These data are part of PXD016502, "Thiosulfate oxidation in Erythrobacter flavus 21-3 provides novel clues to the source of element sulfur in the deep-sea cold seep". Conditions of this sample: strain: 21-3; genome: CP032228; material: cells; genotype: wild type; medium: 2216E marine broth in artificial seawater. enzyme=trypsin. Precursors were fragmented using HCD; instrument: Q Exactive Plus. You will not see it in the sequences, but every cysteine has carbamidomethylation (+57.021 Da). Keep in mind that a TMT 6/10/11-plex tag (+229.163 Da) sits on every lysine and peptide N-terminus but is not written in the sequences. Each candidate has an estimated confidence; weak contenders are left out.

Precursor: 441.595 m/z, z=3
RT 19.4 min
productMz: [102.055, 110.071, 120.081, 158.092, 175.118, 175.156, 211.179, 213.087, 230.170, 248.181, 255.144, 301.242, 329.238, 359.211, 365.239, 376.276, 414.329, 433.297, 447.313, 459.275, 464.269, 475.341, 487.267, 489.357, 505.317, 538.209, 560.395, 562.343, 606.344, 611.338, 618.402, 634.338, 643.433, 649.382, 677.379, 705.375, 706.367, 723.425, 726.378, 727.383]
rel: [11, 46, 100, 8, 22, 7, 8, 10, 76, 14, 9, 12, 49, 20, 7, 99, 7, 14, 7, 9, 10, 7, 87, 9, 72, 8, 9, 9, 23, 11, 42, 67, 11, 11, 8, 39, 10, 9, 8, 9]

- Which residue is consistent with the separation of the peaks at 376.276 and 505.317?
  Between the peaks lies a gap of 129.041, matching glutamate (E), for which the residue mass is 129.043.

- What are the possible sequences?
  * EQFALEK (confident, 99%)

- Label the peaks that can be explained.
  102.055 = immonium E, 120.081 = immonium F, 230.170 = intact tag, 359.211 = b1, 376.276 = y1, 459.275 = a2, 487.267 = b2, 505.317 = y2, 606.344 = a3, 618.402 = y3, 634.338 = b3, 677.379 = a4, 705.375 = b4

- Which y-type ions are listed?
  y1, y2 and y3.

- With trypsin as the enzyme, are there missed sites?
  No missed sites.

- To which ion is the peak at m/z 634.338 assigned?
  The peak at m/z 634.338 is b3: the first 3 residues (EQF), charge 1+.